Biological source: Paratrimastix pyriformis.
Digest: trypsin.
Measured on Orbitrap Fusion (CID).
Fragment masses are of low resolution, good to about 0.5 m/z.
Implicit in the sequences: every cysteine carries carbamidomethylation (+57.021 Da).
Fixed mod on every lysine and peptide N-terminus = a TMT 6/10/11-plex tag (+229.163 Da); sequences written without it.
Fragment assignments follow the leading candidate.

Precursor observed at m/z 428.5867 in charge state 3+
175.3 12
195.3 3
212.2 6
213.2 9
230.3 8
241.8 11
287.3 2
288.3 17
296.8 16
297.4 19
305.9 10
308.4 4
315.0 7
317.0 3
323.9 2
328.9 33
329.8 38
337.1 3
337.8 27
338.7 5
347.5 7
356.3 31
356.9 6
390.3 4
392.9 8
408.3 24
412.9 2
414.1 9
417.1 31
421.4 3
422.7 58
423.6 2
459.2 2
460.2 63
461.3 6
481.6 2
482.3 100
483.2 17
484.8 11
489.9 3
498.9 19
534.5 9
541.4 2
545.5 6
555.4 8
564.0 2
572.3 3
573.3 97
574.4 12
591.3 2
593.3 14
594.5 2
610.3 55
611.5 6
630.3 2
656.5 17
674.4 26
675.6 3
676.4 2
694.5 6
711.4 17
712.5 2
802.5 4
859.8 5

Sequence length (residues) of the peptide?
Length: 9 residues.

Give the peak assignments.
175.3 y1
288.3 y2
213.2 y3^2
482.3 y4
241.8 y4^2
610.3 y5
305.9 y5^2
711.4 y6
356.3 y6^2
412.9 y7^2
460.2 b2
573.3 b3
674.4 b4
337.8 b4^2
802.5 b5
498.9 b7^2
408.3 y3-17
593.3 y5-17
328.9 b4-18^2
555.4 b8^2 or b3-18
422.7 precursor-18^3
461.3 b2 isotope
483.2 y4 isotope
574.4 b3 isotope
594.5 y5-17 isotope
611.5 y5 isotope
712.5 y6 isotope

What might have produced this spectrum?
  VMITQGHIR	99%

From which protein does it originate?
40S ribosomal protein S9-2 (PAPYR_5108, A0ABQ8UIJ8), residues 124 to 132.

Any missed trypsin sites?
Zero missed sites.

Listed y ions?
y1, y2, y3, y4, y5, y6 and y7.